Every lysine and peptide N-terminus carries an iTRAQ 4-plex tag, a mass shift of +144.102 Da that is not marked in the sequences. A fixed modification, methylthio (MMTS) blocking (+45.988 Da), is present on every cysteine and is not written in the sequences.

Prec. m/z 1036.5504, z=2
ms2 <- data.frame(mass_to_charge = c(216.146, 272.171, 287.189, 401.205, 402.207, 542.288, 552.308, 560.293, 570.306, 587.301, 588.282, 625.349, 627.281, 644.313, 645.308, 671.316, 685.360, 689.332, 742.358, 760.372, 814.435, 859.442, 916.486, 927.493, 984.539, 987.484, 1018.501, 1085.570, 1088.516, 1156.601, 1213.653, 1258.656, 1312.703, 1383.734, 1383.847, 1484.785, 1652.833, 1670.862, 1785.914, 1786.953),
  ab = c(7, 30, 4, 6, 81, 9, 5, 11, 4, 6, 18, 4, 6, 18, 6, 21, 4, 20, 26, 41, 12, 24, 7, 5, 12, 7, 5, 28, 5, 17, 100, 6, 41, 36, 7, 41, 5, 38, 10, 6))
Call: AADWTAVGATGLAVGSVEPR [0.99]
Formula: C88[13C]3H146N25[15N]O29; Theoretical neutral mass: 2071.0820 Da; Mass error: +2.0 ppm; Backbone bonds with an ion: 14 of 19; From protein: Tol-Pal system protein TolB (tolB, B7J3G8); Residues the ladder does not order: G11-L12, A13-G15, S16-V17, P19-R20
Peak assignments: 216.146 -> b1 | 272.171 -> y2 | 287.189 -> b2 | 401.205 -> y3 | 402.207 -> b3 | 560.293 -> a4 | 570.306 -> y12-NH3++ | 587.301 -> y5 | 588.282 -> b4 | 671.316 -> b5-H2O | 689.332 -> b5 | 742.358 -> b6-H2O | 760.372 -> b6 | 814.435 -> y8 | 859.442 -> b7 | 984.539 -> y10 | 987.484 -> b9 | 1085.570 -> y11 | 1156.601 -> y12 | 1213.653 -> y13 | 1258.656 -> b12 | 1312.703 -> y14 | 1383.734 -> y15 | 1484.785 -> y16 | 1652.833 -> y17-H2O | 1670.862 -> y17 | 1785.914 -> y18

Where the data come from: Species: Acidithiobacillus ferrooxidans ATCC 53993. Recorded for this sample: strain: ATCC 53993; material: cells; itraq mix: control (114), adapted to 100 mM CdSO4 (115), 60 min shock in 75 mM CdSO4 (116). enzyme=trypsin. The mass spectrometer was TripleTOF 5600.